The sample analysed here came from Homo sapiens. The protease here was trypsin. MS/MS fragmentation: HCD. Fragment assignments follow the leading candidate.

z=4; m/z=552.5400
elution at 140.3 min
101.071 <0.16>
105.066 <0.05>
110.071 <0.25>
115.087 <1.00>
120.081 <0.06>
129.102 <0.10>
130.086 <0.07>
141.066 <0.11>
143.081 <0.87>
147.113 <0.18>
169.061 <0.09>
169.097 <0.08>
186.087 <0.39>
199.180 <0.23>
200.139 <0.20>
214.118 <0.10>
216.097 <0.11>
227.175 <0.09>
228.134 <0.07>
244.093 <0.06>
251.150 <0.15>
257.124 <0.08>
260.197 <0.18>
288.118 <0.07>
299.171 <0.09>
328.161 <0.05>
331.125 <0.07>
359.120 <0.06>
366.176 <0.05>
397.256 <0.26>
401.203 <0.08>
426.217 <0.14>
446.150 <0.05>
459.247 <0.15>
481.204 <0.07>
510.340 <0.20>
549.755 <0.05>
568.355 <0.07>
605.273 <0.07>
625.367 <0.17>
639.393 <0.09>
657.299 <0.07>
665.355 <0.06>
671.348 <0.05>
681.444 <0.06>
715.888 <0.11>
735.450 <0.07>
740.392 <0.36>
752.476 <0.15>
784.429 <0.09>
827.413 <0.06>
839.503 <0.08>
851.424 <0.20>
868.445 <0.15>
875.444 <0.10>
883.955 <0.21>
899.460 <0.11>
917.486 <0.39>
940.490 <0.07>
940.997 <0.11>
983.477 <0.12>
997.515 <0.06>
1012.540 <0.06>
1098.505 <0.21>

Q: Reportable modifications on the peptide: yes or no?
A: No.

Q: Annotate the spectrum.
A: y1 +K (147.113); y2 +L (260.197); y3 +H (397.256); y4 +I (510.340); y5 +D (625.367); y6 +D (740.392); y7 +Q (868.445); y8 +D (983.477); y9 +D (1098.505); y9^2 (549.755); y11^2 +SQ (657.299); y14^2 +RAL (827.413); y15^2 +L (883.955); y16^2 +I (940.490); y17^2 +N (997.515); b2 +AA (143.081); b3 +A (214.118); b4 +N (328.161); y1-18 (129.102); y1-17 (130.086); y7-17 (851.424); y7-17^2 (426.217); y10-17^2 (605.273); y15-17^2 (875.444); a2 (115.087); internal AN (186.087); internal IL-28 (199.180); internal NI-28 (200.139); internal SQ (216.097); internal IL (227.175); internal NI (228.134); internal QD (244.093); internal IH (251.150); internal AAN (257.124); internal ANI (299.171); internal SQD (331.125); internal QDD (359.120); internal DIH (366.176); internal SQDD (446.150); internal DDIH (481.204); Imm-Q (101.071); Imm-H (110.071); y16^2 isotope (940.997)

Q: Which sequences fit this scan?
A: AAANILRALSQDDQDDIHLK
Match confidence: very strong

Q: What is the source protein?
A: Ras-specific guanine nucleotide-releasing factor 2 (RASGRF2, O14827), residues 963 to 982.

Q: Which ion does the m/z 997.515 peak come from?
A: The m/z 997.515 peak is y17^2, meaning the last 17 residues (NILRALSQDDQDDIHLK), charge 2+.

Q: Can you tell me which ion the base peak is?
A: The ion a2 accounts for m/z 115.087: the first 2 residues (AA), charge 1+, minus CO.

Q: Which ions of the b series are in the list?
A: b2, b3 and b4.